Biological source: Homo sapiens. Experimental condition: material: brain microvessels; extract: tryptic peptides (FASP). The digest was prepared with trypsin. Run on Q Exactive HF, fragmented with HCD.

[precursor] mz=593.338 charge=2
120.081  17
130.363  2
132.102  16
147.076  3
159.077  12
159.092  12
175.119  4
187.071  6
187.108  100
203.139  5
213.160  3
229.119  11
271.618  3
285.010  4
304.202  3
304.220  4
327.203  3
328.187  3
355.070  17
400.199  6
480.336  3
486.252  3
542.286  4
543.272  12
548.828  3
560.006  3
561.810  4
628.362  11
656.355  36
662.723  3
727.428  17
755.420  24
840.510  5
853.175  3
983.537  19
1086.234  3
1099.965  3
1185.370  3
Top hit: RTPMGIVLDAL (prob. 0.99)
Modifications: none; Theoretical neutral mass: 1184.6587 Da; Bond coverage: 6 of 10
Assignments:
mz,ion
132.10,y1+
203.14,y2+
486.25,b4+
543.27,b5+
656.36,b6+
755.42,b7+
983.54,b9+
628.36,a6+
727.43,a7+
328.19,int(VLD)